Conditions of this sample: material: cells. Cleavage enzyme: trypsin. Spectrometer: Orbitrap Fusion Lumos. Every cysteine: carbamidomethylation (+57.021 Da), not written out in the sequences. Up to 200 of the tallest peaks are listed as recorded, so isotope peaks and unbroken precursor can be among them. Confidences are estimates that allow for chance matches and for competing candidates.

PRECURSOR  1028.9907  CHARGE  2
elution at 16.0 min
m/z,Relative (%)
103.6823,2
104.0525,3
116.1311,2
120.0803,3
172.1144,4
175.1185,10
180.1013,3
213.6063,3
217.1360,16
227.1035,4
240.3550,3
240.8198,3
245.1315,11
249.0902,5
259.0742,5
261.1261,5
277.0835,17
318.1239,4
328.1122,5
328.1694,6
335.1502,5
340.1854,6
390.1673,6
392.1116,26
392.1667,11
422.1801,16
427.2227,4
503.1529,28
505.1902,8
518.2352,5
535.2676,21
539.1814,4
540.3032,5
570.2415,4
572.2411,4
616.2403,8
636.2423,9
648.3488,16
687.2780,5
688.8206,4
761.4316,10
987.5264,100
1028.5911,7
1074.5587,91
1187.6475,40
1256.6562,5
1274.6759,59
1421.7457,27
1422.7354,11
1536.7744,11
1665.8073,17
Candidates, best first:
* MLM[Oxidation]EDFSLSPEIILSCR (confidence 0.75)
* M[Oxidation]LMEDFSLSPEIILSCR (confidence 0.20)
Peak annotations (best match):
104.0525: immonium M
120.0803: immonium F
175.1185: y_1
217.1360: a_2
227.1035: int PE
245.1315: b_2
249.0902: int M[Oxidation]E-CO
259.0742: int M[Oxidation]E-H2O
261.1261: int LM[Oxidation]
277.0835: int M[Oxidation]E
318.1239: y_2-NH3
328.1694: b_3-CH4SO
335.1502: y_2
340.1854: int PEI
390.1673: int LM[Oxidation]E
392.1116: int M[Oxidation]ED
392.1667: b_3
422.1801: y_3
518.2352: y_4-NH3
535.2676: y_4
539.1814: int M[Oxidation]EDF
572.2411: b_5-CH4SO
636.2423: b_5
648.3488: y_5
761.4316: y_6
987.5264: y_8
1074.5587: y_9
1187.6475: y_10
1256.6562: y_11-H2O
1274.6759: y_11
1421.7457: y_12
1536.7744: y_13
1665.8073: y_14